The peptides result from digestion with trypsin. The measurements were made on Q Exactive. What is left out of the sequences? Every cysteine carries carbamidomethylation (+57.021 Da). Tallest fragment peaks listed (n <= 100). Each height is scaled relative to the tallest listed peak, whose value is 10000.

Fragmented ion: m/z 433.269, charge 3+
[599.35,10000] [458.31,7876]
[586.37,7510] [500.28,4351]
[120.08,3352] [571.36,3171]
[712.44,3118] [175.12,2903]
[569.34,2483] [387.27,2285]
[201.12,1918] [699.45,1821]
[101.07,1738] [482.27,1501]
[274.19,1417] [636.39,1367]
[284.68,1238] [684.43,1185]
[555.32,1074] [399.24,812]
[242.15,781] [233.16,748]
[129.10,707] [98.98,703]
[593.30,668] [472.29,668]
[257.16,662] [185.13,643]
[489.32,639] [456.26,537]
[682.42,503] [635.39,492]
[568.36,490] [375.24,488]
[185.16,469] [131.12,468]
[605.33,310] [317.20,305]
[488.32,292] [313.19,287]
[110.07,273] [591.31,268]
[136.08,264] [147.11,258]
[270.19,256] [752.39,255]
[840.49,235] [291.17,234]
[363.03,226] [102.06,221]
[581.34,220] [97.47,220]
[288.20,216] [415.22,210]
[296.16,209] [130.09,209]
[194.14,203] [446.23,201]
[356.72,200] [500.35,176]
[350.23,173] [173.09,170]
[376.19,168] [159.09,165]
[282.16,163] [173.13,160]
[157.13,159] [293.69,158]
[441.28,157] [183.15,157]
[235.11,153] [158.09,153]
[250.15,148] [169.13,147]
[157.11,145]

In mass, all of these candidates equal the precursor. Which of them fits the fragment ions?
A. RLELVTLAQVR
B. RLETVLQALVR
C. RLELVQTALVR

Answer: B
Ion types: b and y; matched: 9 for A, 17 for B and 9 for C.

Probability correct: 0.99
Peak labels: 599.35 b5 | 458.31 y4 | 586.37 y5 | 500.28 b4 | 571.36 y10++ | 712.44 b6 | 175.12 y1 | 569.34 y5-NH3 | 387.27 y3 | 201.12 TV internal | 699.45 y6 | 101.07 immonium Q | 482.27 b4-H2O | 274.19 y2 | 399.24 b3 | 242.15 LQ internal | 472.29 a4 | 257.16 y2-NH3 | 185.13 AL internal | 682.42 y6-NH3 | 313.19 LQA internal | 270.19 b2 | 840.49 b7 | 291.17 b5-H2O++ | 102.06 immonium E | 581.34 b5-H2O | 194.14 y3++ | 356.72 b6++ | 350.23 y6++ | 173.13 TV-CO internal | 157.13 AL-CO internal | 293.69 y5++ | 441.28 y4-NH3 | 158.09 y1-NH3 | 157.11 y1-H2O